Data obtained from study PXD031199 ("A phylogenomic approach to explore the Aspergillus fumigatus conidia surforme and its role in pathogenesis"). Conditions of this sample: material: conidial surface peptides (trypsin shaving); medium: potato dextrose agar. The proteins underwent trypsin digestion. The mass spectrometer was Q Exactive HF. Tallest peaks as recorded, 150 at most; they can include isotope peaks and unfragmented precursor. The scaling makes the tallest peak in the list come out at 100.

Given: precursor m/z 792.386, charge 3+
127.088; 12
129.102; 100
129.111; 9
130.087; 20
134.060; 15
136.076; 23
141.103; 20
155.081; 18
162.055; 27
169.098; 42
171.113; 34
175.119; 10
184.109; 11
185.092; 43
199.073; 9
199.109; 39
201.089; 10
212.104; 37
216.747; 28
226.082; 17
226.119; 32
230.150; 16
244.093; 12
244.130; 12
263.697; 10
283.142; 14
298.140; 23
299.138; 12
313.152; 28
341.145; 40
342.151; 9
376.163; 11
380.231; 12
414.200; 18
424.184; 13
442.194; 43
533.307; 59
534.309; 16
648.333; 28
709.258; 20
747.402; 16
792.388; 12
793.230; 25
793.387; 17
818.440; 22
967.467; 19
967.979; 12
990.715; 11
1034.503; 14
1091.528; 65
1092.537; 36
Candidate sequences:
1) TPNEPAESGTATKGSEAVDSTLGR: 0.90
Molecular formula: C96H159N29O41
Calculated monoisotopic mass: 2374.1248 Da
Bond coverage: 10 of 23
Neutral mass: 2374.136 Da
Specificity: one end was not made by the enzyme
Order not shown by the fragments: T1-P2, P5-K13, S15-E16, S20-G23
Annotated peaks:
* 171.113 = a2
* 175.119 = y1
* 199.109 = b2
* 298.140 = internal-EPA
* 313.152 = b3
* 341.145 = internal-PNE
* 342.151 = internal-PNE isotope
* 414.200 = a4
* 424.184 = b4-H2O
* 442.194 = b4
* 533.307 = y5
* 534.309 = y5 isotope
* 648.333 = y6
* 747.402 = y7
* 792.388 = parent+++
* 818.440 = y8
* 1034.503 = y10
* 1091.528 = y11
* 1092.537 = y11 isotope